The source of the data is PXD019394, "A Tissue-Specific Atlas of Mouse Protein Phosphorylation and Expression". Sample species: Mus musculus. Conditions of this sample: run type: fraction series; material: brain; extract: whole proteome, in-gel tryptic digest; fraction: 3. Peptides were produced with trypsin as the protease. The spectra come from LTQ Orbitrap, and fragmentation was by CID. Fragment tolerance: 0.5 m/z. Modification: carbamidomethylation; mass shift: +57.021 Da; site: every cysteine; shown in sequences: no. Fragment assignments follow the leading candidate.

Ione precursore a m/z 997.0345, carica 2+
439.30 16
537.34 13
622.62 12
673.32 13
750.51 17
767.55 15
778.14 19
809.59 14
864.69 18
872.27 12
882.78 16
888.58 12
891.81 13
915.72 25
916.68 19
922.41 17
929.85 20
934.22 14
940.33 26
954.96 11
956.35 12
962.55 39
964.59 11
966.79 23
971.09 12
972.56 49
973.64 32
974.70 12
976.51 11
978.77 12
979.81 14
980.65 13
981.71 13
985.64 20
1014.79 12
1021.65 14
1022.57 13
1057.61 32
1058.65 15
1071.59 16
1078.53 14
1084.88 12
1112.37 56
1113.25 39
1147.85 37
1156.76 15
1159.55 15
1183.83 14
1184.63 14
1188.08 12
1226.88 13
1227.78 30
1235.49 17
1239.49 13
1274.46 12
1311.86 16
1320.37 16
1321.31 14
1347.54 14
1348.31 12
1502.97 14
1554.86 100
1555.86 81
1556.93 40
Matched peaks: 972.56 y10 | 1071.59 y11 +V | 1184.63 y12 +L | 1554.86 y15 +PCI | 778.14 y15 2+ | 940.33 y18 2+ +PQV | 439.30 b4 | 922.41 b8 | 1021.65 b9 +V | 1078.53 b10 +G | 973.64 y10 isotope | 1555.86 y15 isotope
Candidate peptides:
  NPQVPCILVGPGTGIAPFR, 90%
Mods: only the fixed ones
Theoretical neutral mass: 1992.0615 Da
Matched intensity: 30%
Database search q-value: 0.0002
From protein: Nitric oxide synthase 1 (Nos1, Q9Z0J4)
Location: 1239-1257
Protein's organism: Mus musculus
Precursor neutral mass: 1992.054 Da
Order taken from the database: P2-V4, P5-I7, P11-R19